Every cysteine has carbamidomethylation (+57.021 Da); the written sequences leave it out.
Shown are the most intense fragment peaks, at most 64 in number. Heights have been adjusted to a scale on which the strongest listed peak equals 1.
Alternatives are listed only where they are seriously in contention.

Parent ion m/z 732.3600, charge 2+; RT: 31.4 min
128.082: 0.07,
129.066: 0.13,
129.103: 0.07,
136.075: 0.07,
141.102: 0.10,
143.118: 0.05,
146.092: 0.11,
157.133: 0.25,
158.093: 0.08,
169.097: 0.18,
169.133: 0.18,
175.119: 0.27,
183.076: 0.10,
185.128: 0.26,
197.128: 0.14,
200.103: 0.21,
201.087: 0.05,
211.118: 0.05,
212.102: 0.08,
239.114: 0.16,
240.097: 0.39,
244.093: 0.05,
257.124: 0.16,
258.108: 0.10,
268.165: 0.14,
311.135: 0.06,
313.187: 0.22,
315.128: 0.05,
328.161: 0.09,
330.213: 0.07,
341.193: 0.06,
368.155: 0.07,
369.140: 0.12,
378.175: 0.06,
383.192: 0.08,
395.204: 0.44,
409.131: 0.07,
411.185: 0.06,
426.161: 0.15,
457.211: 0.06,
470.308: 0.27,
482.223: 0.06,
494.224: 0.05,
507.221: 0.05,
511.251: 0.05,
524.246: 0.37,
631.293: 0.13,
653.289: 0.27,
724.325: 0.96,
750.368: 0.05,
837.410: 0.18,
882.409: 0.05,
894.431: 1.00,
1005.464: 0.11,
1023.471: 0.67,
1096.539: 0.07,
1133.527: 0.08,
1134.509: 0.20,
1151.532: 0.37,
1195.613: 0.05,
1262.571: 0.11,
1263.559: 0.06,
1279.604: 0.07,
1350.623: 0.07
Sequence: IAQQEGIAEEGYR
Confidence in the match: secure
Modifications: none
Elemental formula: C62H98N18O23
Monoisotopic mass: 1462.7052 Da
Matched intensity: 70%
Cleavages seen: 11 of 12
Protein: Nucleotide-binding protein (PMI0869, B4EVE3)
Taxon: Proteus mirabilis
Neutral mass: 1462.705 Da
Order taken from the database: G11-Y12
Peak identities:
Imm-Y	136.08
a2	157.13
y1-NH3	158.09
y1	175.12
internal AE-H2O	183.08
b2	185.13
internal AQ	200.10
internal AE	201.09
internal QE-H2O	240.10
internal QQ	257.12
internal QE	258.11
b3	313.19
internal QEG	315.13
internal AQQ	328.16
y3-NH3	378.18
y3	395.20
y4-NH3	507.22
y4	524.25
y11-H2O(2+)	631.29
y5	653.29
y6	724.33
y7	837.41
y8	894.43
y9-H2O	1005.46
y9	1023.47
y10-H2O	1133.53
y10-NH3	1134.51
y10	1151.53
y11-NH3	1262.57
y12	1350.62

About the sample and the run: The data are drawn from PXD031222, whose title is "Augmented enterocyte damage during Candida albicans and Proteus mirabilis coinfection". Organisms in this study: Candida albicans and Proteus mirabilis HI4320. Recorded for this sample: strain: HI4320; medium: KBM cell culture medium; treatment: none (unconditioned medium); time: 5 h. The digest was prepared with trypsin. Measurements were performed with Q Exactive HF as the instrument.